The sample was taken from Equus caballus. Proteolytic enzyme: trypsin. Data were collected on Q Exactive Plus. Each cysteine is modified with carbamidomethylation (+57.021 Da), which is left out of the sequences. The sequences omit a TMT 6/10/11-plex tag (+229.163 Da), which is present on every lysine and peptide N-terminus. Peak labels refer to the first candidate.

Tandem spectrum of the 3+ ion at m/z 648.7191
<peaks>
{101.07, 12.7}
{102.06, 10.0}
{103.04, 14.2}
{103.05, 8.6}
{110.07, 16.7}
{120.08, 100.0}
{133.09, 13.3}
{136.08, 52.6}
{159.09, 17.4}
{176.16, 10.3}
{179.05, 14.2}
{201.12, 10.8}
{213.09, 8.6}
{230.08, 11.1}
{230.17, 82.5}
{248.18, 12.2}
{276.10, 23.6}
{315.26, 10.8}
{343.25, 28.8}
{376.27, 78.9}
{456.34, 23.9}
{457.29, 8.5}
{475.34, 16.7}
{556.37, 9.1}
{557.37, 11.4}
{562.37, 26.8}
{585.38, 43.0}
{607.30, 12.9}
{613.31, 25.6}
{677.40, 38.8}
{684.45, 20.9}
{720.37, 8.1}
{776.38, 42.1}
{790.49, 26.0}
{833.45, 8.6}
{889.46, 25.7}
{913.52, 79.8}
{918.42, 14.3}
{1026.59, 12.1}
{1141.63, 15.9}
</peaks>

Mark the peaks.
mz,ion
376.27,y1
475.34,y2
562.37,y3
677.40,y4
790.49,y5
343.25,b1
456.34,b2
585.38,b3
684.45,b4
913.52,b7
1026.59,b8
315.26,a1
230.08,internal-GGD
101.07,imm. Q
102.06,imm. E
230.17,cleaved tag

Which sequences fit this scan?
LLEVGGDLQLDSVK
Certainty: almost certain, 99%